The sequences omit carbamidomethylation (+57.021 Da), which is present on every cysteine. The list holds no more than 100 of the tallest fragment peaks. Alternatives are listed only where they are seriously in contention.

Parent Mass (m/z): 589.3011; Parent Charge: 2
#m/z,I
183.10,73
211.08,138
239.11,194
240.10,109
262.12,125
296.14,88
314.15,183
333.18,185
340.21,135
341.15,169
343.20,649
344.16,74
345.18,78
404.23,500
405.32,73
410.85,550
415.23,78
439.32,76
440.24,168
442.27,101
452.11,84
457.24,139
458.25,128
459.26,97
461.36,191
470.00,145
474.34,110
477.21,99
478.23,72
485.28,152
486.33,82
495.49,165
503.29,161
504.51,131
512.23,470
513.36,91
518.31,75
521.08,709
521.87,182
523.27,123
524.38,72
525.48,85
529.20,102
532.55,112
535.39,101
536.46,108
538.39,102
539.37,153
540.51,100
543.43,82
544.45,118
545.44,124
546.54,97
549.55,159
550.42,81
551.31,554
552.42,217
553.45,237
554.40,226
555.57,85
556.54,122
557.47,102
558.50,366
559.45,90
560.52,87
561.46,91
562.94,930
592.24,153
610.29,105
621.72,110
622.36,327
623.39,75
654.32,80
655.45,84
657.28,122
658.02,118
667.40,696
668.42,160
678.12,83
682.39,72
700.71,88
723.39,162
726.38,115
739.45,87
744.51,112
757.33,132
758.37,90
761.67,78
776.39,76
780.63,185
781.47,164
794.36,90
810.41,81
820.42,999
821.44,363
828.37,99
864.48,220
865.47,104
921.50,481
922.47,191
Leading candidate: QQTPTAFAASR
Probability correct: 99%
Modified residues: none | Calculated monoisotopic mass: 1176.5887 Da | Intensity explained: 33% | Bonds covered: 9 of 10 | Protein: Polyphosphatidylinositol phosphatase INP53 (INP53, Q12271) | Protein positions: 1059-1069 | Species: Saccharomyces cerevisiae | Observed mass: 1176.588 Da | Order not shown by the fragments: S10-R11
Peaks accounted for:
y2 262.12
y3 333.18
y4 404.23
y5 551.31
y6 622.36
y7 723.39
y8 820.42
y8²⁺ 410.85
y9 921.50
y9²⁺ 461.36
y10²⁺ 525.48
b2-H2O 239.11
b3-H2O 340.21
b3-NH3 341.15
b6-NH3 610.29
b7-NH3 757.33
b8-NH3 828.37
y4 isotope 405.32
y5 isotope 552.42
y6 isotope 623.39
y8 isotope 821.44
y9 isotope 922.47

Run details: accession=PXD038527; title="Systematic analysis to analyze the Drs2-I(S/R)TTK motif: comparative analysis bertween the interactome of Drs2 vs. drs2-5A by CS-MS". The sample comes from Saccharomyces cerevisiae. The digestion used trypsin. The mass spectrometer used was LTQ Orbitrap Velos, with CID as the fragmentation method. Fragment tolerance: 0.5 m/z.